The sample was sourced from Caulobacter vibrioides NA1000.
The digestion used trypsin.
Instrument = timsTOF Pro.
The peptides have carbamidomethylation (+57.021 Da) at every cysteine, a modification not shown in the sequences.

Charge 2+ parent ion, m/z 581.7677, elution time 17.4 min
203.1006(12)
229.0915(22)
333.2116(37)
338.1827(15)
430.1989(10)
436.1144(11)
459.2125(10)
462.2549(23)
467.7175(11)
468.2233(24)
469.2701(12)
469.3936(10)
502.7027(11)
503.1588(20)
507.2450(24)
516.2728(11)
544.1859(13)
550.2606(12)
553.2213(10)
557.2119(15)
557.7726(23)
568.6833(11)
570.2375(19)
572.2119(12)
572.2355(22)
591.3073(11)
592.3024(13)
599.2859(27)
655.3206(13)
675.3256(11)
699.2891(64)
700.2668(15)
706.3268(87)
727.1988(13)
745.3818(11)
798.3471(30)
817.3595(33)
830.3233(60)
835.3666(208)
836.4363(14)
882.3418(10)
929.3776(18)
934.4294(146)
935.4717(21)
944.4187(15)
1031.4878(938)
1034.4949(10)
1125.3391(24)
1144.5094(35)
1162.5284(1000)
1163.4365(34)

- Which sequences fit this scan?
  MPVEDEEVSK
Posterior probability: 0.99

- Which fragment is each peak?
  y3 333.2116, y8-NH3^2 459.2125, y4 462.2549, y8^2 467.7175, int EDEE 503.1588, y9-H2O^2 507.2450, int PVEDE 570.2375, b5 572.2355, y5 591.3073, y6 706.3268, y7-H2O 817.3595, b7 830.3233, y7 835.3666, b8 929.3776, y8 934.4294, y9 1031.4878, p 1162.5284

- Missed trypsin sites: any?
  None were missed.

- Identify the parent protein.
  Dihydrolipoyl dehydrogenase (CCNA_01805, A0A0H3C955), residues 214 to 223.

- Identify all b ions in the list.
  b5, b7 and b8.

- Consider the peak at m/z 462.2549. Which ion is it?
  You are looking at y4 at m/z 462.2549, which corresponds to the last 4 residues (EVSK), charge 1+.